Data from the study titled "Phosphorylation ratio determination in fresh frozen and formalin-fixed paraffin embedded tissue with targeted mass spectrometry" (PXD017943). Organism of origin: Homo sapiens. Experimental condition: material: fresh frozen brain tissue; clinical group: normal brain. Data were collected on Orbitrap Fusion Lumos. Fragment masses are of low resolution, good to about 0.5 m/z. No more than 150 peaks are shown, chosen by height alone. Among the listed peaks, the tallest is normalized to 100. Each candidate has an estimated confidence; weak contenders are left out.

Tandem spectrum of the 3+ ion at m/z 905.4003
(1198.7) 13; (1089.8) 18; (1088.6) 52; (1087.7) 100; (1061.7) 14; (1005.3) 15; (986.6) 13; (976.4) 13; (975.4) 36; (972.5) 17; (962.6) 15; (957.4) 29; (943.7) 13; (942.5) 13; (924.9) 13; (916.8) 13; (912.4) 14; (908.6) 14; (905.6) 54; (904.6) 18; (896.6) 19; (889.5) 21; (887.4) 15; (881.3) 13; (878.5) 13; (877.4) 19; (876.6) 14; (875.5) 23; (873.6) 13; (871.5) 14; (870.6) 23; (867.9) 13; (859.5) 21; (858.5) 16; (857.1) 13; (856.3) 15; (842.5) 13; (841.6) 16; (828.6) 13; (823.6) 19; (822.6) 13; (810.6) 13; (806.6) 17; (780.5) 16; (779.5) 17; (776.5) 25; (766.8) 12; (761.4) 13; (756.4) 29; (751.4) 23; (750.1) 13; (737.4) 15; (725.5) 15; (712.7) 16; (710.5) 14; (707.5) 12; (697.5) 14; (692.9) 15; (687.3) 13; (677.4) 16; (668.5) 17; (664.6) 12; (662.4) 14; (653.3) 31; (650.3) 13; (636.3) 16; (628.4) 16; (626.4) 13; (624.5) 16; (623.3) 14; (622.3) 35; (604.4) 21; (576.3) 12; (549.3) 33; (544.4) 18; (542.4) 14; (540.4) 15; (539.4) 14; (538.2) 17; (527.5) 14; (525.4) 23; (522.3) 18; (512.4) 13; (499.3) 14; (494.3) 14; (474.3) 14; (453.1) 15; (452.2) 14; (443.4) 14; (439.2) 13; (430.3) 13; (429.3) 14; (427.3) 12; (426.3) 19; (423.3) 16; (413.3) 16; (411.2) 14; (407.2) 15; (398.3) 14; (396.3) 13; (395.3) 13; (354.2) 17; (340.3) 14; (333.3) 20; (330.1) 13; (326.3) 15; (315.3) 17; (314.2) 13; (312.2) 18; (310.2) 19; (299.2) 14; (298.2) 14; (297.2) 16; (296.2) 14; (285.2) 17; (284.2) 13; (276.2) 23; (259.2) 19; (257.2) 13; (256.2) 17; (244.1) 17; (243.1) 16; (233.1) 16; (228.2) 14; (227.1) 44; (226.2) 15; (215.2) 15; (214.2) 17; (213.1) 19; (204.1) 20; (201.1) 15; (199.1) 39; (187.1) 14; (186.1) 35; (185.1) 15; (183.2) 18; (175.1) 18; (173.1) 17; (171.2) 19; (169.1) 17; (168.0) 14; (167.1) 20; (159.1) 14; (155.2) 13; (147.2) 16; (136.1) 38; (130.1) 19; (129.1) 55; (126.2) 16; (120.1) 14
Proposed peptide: RQS(ph)ST(ph)PSAPELGQQPDVNISEWK - tentative, 40%; or RQSS(ph)T(ph)PSAPELGQQPDVNISEWK - doubtful, 20%; or RQS(ph)S(ph)TPSAPELGQQPDVNISEWK - doubtful, 20%; or RQS(ph)STPS(ph)APELGQQPDVNISEWK - doubtful, 10%; or none of these - doubtful, 10%
These differ only in where the modification sits.
Peak annotations, taking the likeliest candidate: 147.2: y1 +K, 333.3: y2 +W, 549.3: y4 +SE, 662.4: y5 +I, 776.5: y6 +N, 875.5: y7 +V, 1087.7: y9 +PD, 870.6: y15++, 285.2: b2 +RQ, 452.2: b3 +S(ph), 975.4: b8, 315.3: y2-H2O, 972.5: y8-H2O, 1198.7: y10-NH3, 622.3: b5-H3PO4, 887.4: b7-NH3, 877.4: b8-H3PO4, 957.4: b8-H2O, 129.1: y1-H2O or a1, 623.3: b5-H3PO4 iso1, 876.6: y7 iso1, 878.5: b8-H3PO4 iso1, 976.4: b8 iso1